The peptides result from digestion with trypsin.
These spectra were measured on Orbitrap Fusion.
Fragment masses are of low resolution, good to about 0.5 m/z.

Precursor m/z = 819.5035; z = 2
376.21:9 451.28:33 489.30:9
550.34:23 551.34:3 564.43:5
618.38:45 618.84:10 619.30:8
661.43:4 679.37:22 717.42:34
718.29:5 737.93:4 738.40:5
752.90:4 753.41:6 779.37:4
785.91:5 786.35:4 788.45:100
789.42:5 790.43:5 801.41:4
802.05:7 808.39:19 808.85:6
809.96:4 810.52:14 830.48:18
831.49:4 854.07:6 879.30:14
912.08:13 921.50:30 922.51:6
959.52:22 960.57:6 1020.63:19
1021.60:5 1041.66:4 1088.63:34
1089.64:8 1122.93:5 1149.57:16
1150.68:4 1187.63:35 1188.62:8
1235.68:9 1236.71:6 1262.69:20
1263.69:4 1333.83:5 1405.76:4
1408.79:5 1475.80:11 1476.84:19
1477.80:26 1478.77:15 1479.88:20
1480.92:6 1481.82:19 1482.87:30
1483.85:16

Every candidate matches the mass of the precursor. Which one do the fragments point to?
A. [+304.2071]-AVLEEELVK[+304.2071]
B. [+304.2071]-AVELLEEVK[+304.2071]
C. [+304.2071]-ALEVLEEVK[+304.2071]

C fits best. Matched b and y ion counts: 8 for A, 12 for B and 16 for C.

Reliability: 99%
Peaks accounted for:
b3 618.38
b8 1187.63
b4 717.42
b7 1088.63
y1 451.28
y5 921.50
y2 550.34
y3 679.37
b6 959.52
y8 1262.69
y4 808.39
y6 1020.63
b5 830.48
y7 1149.57
parent-H2O++ 810.52
b2 489.30
b1 376.21
b7 M+1 1089.64
b8 M+1 1188.62
y5 M+1 922.51
b6 M+1 960.57
b4 M+1 718.29
y4-H2O 790.43
y6 M+1 1021.60
y7 M+1 1150.68
b5 M+1 831.49
y8 M+1 1263.69
y3-H2O 661.43
y2 M+1 551.34